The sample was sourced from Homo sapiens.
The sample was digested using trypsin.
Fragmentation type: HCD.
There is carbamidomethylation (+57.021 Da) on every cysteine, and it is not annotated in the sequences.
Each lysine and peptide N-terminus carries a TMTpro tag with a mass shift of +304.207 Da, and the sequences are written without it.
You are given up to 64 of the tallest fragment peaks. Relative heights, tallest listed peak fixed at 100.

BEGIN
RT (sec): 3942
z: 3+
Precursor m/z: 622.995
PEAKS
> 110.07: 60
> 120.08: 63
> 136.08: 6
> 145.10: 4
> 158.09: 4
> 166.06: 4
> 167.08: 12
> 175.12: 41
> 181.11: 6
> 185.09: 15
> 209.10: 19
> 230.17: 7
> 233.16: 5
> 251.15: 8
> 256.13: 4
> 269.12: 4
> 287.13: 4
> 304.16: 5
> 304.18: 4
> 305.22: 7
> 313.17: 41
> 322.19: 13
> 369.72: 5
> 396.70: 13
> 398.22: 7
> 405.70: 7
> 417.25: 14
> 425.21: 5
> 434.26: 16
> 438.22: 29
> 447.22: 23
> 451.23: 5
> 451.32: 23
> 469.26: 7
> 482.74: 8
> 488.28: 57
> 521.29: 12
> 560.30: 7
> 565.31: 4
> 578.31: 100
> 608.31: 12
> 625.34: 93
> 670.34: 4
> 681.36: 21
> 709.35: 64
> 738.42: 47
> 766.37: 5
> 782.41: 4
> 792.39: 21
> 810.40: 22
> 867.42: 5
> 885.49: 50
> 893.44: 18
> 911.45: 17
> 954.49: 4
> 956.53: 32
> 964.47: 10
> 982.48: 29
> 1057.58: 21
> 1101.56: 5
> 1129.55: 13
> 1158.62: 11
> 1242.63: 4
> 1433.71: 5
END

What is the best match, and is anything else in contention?
ESGMTTAFIHALER, near certain

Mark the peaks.
y_1 at 175.12, y_2 at 304.16, y_3 at 417.25, y_4 at 488.28, y_5 at 625.34, y_5++ at 313.17, y_6 at 738.42, y_6++ at 369.72, y_7 at 885.49, y_8 at 956.53, y_9 at 1057.58, y_10 at 1158.62, y_13 at 1433.71, b_1 at 434.26, b_2 at 521.29, b_3 at 578.31, b_4 at 709.35, b_5 at 810.40, b_6 at 911.45, b_7 at 982.48, b_8 at 1129.55, b_9 at 1242.63, b_12++ at 782.41, y_1-NH3 at 158.09, y_2-NH3 at 287.13, y_5-NH3 at 608.31, b_3-H2O at 560.30, b_5-H2O at 792.39, b_6-H2O at 893.44, b_7-H2O at 964.47, a_4 at 681.36, a_7 at 954.49, a_8 at 1101.56, internal HA-CO at 181.11, internal HA at 209.10, internal IH at 251.15, internal IHA at 322.19, internal FIH at 398.22, internal HALE at 451.23, internal AFIH at 469.26, immonium H at 110.07, immonium F at 120.08, cleaved tag at 305.22

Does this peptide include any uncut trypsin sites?
Zero.